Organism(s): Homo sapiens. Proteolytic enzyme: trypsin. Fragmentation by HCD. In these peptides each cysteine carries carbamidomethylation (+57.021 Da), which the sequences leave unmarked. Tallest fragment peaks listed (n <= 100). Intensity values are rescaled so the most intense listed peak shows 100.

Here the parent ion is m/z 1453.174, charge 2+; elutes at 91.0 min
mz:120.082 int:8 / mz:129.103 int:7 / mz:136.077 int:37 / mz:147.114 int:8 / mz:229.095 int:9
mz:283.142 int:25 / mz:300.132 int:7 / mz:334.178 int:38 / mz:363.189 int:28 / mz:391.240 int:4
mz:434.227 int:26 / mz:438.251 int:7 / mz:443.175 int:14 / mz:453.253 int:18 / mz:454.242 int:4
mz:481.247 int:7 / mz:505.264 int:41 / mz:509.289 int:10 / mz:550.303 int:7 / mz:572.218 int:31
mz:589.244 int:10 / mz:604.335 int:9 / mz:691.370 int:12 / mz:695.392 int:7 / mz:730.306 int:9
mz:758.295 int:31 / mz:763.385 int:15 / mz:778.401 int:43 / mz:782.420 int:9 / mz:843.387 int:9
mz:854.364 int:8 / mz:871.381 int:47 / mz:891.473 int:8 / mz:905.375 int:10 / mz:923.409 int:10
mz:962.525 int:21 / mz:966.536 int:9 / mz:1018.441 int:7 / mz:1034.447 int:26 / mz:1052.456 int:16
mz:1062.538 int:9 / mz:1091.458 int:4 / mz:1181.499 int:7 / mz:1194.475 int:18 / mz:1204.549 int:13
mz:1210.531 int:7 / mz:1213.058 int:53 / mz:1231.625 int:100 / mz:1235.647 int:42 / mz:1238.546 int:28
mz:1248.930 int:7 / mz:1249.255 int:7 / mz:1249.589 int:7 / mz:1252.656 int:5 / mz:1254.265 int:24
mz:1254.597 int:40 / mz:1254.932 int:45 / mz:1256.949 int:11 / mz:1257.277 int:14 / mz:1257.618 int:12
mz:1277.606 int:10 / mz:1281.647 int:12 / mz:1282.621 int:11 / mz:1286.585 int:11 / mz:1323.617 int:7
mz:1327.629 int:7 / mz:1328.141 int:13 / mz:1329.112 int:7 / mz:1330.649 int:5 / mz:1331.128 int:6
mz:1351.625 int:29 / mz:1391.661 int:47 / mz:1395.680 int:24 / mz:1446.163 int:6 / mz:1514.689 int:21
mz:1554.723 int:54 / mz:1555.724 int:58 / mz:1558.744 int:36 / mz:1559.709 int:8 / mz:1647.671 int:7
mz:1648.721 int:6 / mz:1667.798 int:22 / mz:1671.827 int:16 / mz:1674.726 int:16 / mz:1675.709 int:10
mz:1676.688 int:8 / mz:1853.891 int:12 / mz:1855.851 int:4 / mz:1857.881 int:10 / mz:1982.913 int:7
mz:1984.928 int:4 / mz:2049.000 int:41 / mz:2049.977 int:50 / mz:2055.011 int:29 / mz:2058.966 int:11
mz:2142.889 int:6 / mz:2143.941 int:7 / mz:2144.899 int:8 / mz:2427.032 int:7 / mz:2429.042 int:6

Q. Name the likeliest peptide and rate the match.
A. LGYFPGQCEWIYCPGDAISSVAASEK [secure]

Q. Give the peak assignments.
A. {"1231.625": "y(13)", "1555.724": "y(15)+i", "1554.723": "y(15)", "1213.058": "y(22)^2", "1391.661": "y(14)", "778.401": "y(8)", "505.264": "y(5)", "334.178": "b(3)", "136.077": "imm. Y", "758.295": "internal-PGQCEW", "572.218": "internal-PGQCE", "1351.625": "b(11)", "363.189": "y(3)", "1238.546": "b(10)", "1034.447": "b(9)-H2O", "434.227": "y(4)", "283.142": "internal-PGQ", "1667.798": "y(16)", "1514.689": "b(12)", "962.525": "y(10)", "453.253": "a(4)", "1674.726": "b(13)", "1052.456": "b(9)", "763.385": "b(7)", "443.175": "internal-PGQC", "1204.549": "y(22)-NH3^2", "691.370": "y(7)", "1853.891": "y(17)", "1286.585": "y(23)^2", "589.244": "internal-CEWI", "923.409": "b(8)", "604.335": "y(6)", "120.082": "imm. F", "891.473": "y(9)", "147.114": "y(1)", "481.247": "b(4)", "129.103": "y(1)-H2O", "1982.913": "y(18)"}

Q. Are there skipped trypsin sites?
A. No site was missed.

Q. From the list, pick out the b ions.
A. b3, b4, b7, b8, b9, b10, b11, b12 and b13.